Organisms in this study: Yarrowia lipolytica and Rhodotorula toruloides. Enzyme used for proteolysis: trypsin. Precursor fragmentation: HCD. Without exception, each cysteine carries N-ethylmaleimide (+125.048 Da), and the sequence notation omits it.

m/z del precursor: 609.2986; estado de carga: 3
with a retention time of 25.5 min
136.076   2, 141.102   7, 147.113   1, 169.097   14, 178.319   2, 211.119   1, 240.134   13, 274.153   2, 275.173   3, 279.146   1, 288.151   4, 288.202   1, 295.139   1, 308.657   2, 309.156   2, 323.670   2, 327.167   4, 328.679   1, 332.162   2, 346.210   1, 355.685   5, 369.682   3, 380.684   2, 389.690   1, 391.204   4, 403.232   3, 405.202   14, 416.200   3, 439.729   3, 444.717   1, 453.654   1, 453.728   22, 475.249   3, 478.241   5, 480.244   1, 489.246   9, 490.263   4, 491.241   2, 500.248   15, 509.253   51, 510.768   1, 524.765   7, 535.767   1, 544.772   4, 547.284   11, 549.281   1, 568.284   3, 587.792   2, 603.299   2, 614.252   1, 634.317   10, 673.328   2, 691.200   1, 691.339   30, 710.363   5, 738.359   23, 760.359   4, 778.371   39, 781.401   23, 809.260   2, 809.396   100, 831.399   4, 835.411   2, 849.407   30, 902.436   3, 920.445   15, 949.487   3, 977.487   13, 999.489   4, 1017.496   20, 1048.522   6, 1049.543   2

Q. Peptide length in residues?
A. Residues: 20.

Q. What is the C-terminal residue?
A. Lysine (K).

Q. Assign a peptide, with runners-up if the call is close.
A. ARYSPYAPAASGSGSGAGAK
Confidence: 0.99

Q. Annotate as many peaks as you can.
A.
136.076: immonium Y
141.102: internal-AP-28
147.113: y1
169.097: internal-AP
211.119: b2-17
240.134: internal-APA
275.173: y3
279.146: b5-18^2+
288.151: b5^2+
308.657: y8-18^2+
327.167: internal-PAAS
332.162: internal-PYA
346.210: y4
369.682: b6^2+
380.684: y10-18^2+
389.690: y10^2+
403.232: y5
405.202: b7^2+
416.200: y11-18^2+
453.728: b8^2+
478.241: b4
480.244: b9-18^2+
489.246: b9^2+
490.263: y6
500.248: y13-18^2+
509.253: y13^2+
524.765: b10^2+
535.767: y14-18^2+
544.772: y14^2+
547.284: y7
568.284: b11^2+
587.792: b12-18^2+
603.299: precursor-18^3+
634.317: y8
673.328: y9-18
691.339: y9
710.363: a6
738.359: b6
760.359: y10-18
778.371: y10
781.401: a7
809.396: b7
831.399: y11-18
849.407: y11
902.436: y12-18
920.445: y12
949.487: a9
977.487: b9
999.489: y13-18
1017.496: y13
1048.522: b10

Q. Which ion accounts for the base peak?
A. m/z: 809.396 | Ion: b7 | Description: the first 7 residues (ARYSPYA), charge 1+

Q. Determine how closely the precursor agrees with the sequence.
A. The error is -0.8 ppm relative to the theoretical m/z of 609.2991.

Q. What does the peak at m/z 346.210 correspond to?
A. The signal at m/z 346.210 corresponds to y4, namely the last 4 residues (AGAK), charge 1+.